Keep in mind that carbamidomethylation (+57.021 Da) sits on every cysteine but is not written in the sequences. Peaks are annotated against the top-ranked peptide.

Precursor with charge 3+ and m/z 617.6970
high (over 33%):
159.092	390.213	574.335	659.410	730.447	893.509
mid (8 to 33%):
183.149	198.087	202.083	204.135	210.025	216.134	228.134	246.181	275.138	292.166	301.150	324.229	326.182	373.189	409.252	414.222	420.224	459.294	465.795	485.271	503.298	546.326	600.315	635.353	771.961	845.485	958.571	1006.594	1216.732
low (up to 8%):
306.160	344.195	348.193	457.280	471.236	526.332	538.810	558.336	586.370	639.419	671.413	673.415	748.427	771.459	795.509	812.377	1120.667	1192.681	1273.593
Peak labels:
246.181 y2 +VK
459.294 y4 +NV
546.326 y5 +S
659.410 y6 +L
730.447 y7 +A
893.509 y8 +Y
1006.594 y9 +L
1216.732 y11 +PI
292.166 b2 +YK
420.224 b3 +Q
635.353 b5 +SK
845.485 b7 +PI
958.571 b8 +L
1192.681 b10 +YA
771.459 y14-H2O^2+
275.138 b2-NH3
301.150 int(SNV)
324.229 int(PIL)
326.182 int(KQS-H2O)
344.195 int(KQS)
348.193 int(LYA)
671.413 int(PILYAL)
Interpretation: YKQSKPILYALSNVVK
How sure: 0.99
Bonds covered: 10 of 15
Neutral mass: 1850.069 Da
Order not shown by the fragments: Y1-K2, S4-K5, P6-I7, N13-V14, V15-K16

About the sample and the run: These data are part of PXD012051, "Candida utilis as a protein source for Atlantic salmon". Organism of origin: Salmo salar. Protease used: trypsin. MS instrument: Q Exactive.